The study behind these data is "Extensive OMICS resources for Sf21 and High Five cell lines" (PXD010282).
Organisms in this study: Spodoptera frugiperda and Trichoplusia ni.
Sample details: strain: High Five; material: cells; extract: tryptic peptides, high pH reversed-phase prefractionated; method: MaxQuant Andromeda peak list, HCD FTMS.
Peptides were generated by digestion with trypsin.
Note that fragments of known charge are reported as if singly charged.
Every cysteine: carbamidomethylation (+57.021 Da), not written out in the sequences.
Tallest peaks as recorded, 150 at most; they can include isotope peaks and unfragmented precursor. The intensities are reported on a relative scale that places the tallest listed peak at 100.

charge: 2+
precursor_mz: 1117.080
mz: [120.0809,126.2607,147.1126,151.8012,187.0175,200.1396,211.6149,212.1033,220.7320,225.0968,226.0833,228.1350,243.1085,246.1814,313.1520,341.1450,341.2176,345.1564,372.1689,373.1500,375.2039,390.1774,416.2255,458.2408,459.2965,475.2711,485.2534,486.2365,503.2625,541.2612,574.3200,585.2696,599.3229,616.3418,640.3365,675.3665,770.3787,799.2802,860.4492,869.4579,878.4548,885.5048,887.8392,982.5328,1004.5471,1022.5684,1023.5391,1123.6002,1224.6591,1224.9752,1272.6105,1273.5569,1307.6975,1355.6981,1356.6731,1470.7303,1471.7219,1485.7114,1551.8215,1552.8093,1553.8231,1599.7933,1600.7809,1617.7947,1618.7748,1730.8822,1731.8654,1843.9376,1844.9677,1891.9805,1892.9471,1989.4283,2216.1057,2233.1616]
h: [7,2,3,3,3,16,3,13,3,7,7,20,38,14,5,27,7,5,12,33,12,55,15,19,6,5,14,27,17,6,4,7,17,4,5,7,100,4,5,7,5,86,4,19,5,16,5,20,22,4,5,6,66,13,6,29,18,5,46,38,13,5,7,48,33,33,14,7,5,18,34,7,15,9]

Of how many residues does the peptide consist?
Length: 19 residues.

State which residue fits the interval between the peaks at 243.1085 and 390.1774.
They sit 147.0689 apart, and that matches phenylalanine (F) (residue mass 147.0684).

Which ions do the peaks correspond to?
120.0809	immonium F
147.1126	y(1)
225.0968	b(2)-H2O
226.0833	b(2)-NH3
243.1085	b(2)
246.1814	y(2)
372.1689	b(3)-H2O
373.1500	b(3)-NH3
375.2039	int(NFL)
390.1774	b(3)
459.2965	y(4)
485.2534	b(4)-H2O
486.2365	b(4)-NH3
503.2625	b(4)
541.2612	int(PLTDN)
574.3200	y(5)
599.3229	b(5)-NH3
616.3418	b(5)
675.3665	y(6)
885.5048	y(8)
1004.5471	y(9)-H2O
1022.5684	y(9)
1123.6002	y(10)
1224.6591	y(11)
1355.6981	y(12)
1470.7303	y(13)
1471.7219	y(13) isotope
1599.7933	y(14)-H2O
1600.7809	y(14)-NH3
1617.7947	y(14)
1730.8822	y(15)

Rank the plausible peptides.
QNFLLFDMTTHPLTDNVVK [good]

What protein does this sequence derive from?
Golgi phosphoprotein 3 homolog sauron (LOC118276348, A0A2H1WAF5, Spodoptera frugiperda), residues 179 to 197 (other genes whose proteins hold it: 1).

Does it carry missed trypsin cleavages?
It has none.

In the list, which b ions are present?
b2, b3, b4 and b5.